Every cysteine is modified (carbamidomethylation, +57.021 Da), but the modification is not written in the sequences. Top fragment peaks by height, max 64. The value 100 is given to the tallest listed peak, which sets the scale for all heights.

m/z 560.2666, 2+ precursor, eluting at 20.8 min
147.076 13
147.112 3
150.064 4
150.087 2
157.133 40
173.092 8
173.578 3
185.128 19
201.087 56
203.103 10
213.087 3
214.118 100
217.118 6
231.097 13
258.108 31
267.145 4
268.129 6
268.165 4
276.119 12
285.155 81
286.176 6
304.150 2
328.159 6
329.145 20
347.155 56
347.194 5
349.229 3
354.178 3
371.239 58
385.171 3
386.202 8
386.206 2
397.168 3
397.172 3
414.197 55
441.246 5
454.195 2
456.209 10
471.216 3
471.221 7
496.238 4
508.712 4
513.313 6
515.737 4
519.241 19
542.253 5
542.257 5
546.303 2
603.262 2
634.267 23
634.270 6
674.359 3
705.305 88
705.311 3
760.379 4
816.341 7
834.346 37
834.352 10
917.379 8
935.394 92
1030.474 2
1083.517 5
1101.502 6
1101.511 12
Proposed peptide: ALTEADGDAEK (highly likely)
PTMs: none | Elemental formula: C45H74N12O21 | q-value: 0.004 | Protein: Elongation factor Ts (tsf, A0A2X0VMH3) | Order not shown by the fragments: A1-L2, G7-D8, A9-E10
Fragment annotation:
147.11 y1
157.13 a2
185.13 b2
268.17 b3-H2O
286.18 b3
347.19 y3
515.74 y10-H2O++
519.24 y5
634.27 y6
705.31 y7
816.34 y8-H2O
834.35 y8
917.38 y9-H2O
935.39 y9
1030.47 y10-H2O

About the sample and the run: Source species: Schaalia odontolytica. The study asks how association with the ultrasmall epibiont Saccharibacteria (TM7) changes its host bacterium Schaalia odontolytica XH001 and its ability to induce periodontal inflammation. Cell wall proteomes of XH001 cultures with and without the TM7 epibiont (5 biological replicates each) were compared by nanoLC-MS/MS. Conditions of this sample: material: cell wall; medium: brain heart infusion (BHI) broth; time: 24 h growth; extract: mutanolysin-released cell wall proteins. Peptides were generated by digestion with trypsin. What were the spectra measured on? Orbitrap Fusion.